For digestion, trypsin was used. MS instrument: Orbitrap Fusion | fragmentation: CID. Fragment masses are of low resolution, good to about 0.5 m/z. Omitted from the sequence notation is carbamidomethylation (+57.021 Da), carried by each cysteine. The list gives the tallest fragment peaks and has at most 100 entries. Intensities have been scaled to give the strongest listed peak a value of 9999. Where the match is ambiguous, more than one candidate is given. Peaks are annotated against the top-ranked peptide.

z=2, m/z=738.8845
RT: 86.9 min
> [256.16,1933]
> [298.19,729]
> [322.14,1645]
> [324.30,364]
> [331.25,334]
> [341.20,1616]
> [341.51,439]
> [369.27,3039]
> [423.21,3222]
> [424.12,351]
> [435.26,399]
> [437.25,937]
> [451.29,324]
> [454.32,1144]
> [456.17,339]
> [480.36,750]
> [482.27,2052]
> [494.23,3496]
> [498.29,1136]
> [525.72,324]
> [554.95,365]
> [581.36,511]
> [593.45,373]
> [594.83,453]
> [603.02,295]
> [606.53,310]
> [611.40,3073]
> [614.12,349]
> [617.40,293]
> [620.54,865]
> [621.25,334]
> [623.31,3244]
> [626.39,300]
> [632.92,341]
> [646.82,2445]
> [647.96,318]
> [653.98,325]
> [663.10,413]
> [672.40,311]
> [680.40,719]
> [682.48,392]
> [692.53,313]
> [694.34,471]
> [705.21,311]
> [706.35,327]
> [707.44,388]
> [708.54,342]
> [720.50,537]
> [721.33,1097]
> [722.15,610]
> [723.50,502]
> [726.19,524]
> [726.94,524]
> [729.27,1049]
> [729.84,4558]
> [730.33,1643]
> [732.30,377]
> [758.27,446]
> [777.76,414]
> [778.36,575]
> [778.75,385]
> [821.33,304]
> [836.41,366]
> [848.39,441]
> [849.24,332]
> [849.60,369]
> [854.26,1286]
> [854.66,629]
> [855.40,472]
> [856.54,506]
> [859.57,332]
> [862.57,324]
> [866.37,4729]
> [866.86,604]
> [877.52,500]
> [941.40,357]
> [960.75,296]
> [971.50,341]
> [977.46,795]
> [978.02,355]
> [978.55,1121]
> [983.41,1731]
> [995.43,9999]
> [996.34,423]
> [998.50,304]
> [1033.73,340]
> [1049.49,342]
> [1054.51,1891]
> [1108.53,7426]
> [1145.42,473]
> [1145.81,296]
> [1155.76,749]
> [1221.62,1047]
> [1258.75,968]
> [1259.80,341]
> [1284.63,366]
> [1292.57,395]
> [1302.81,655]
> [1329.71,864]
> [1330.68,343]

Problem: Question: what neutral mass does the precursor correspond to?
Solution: Evaluating 2 × (m/z − 1.00728) gives 1475.754 Da.

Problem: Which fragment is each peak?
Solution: 322.14 y(2) +FR | 423.21 y(3) +T | 494.23 y(4) +A | 623.31 y(5) +E | 866.37 y(7) +QD | 995.43 y(8) +E | 498.29 y(8)^2+ | 1108.53 y(9) +L | 1221.62 y(10) +L | 1292.57 y(11) +A | 646.82 y(11)^2+ | 256.16 b(3) +LAA | 369.27 b(4) +L | 482.27 b(5) +L | 611.40 b(6) +E | 983.41 b(9) +QDE | 1054.51 b(10) +A | 848.39 y(7)-H2O | 977.46 y(8)-H2O | 836.41 b(8)-H2O | 1284.63 b(12)-H2O | 341.20 a(4) | 454.32 a(5) | 721.33 y(6)-NH3 or b(7)-H2O | 729.84 precursor-H2O^2+ | 424.12 y(3) M+1 | 996.34 y(8) M+1

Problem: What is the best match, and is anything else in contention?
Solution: LAALLEQDEATFR [99%]

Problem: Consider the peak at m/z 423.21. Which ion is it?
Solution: m/z 423.21 is identified as y(3), representing the last 3 residues (TFR), charge 1+.